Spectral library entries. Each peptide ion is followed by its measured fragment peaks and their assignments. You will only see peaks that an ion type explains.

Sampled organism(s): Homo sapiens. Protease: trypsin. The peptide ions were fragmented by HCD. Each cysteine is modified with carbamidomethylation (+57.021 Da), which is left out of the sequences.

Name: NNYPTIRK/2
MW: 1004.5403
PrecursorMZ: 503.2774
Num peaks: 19
112.087 6 imm. R-NH3
129.102 12 y1-H2O
130.086 9 y1-NH3
136.075 33 imm. Y
147.112 10 y1
201.098 8 a2
212.066 25 b2-NH3
229.093 52 b2
307.702 6 y5++
375.128 5 b3-NH3
392.155 13 b3
468.292 6 int PTIR
494.768 13 prec-NH3++
495.271 13 prec-NH3++ M+1
517.345 10 y4
596.387 5 y5-H2O
597.370 6 y5-NH3
614.397 100 y5
777.459 25 y6
Assignment confidence: near certain, 98%

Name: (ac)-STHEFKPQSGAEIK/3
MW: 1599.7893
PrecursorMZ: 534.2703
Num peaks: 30
110.071 46 imm. H
129.102 98 y1-H2O
130.086 44 y1-NH3
147.113 77 y1
213.087 8 b2-H2O
226.119 9 int PQ
239.112 7 int TH
249.097 7 int HE-H2O
260.196 100 y2
267.109 16 int HE
350.145 20 b3-H2O
368.156 15 b3
415.225 27 y8++
457.575 57 y12+++
479.189 17 b4-H2O
497.199 8 b4
517.297 7 y5
528.266 65 prec-H2O+++
528.601 85 prec-NH3+++
597.775 8 b11-H2O++
604.329 21 y6
608.323 15 y11-H2O++
617.330 19 y11++
617.828 19 y11++ M+1
644.271 14 b5
662.302 27 b12-H2O++
662.802 34 b12-H2O++ M+1
671.309 50 b12++
685.858 23 y12++
829.439 42 y8
Assignment confidence: near certain, 99%